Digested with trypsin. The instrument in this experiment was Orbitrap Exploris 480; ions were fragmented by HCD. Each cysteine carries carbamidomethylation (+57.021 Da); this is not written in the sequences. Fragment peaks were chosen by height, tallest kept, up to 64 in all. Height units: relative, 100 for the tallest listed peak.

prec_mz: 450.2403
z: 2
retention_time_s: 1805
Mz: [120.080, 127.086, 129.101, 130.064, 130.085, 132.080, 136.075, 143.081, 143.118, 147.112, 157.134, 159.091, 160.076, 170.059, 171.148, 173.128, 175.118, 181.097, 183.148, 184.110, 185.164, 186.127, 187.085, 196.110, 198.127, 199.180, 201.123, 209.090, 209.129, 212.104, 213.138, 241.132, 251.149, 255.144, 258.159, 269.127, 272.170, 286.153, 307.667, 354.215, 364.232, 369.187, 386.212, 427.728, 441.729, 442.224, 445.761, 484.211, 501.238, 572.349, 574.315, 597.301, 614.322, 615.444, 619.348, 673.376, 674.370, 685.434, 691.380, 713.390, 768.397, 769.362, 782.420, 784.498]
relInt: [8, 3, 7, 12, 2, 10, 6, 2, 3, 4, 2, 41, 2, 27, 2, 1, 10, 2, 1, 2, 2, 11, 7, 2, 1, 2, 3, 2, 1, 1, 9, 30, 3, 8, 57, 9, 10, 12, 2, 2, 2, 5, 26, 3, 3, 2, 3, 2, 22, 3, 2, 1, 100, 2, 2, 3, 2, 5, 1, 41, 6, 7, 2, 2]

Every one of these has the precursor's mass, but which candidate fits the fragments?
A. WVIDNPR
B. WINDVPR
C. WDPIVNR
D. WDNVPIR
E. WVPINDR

Candidate A.

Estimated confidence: 0.99
Assigned peaks: y1+ at 175.118; y2+ at 272.170; y3+ at 386.212; y4+ at 501.238; y5+ at 614.322; y5++ at 307.667; y6+ at 713.390; b2+ at 286.153; y2-NH3+ at 255.144; y3-NH3+ at 369.187; y4-NH3+ at 484.211; y5-NH3+ at 597.301; a2+ at 258.159; parent-NH3++ at 441.729; VIDN internal at 442.224; Imm-W at 159.091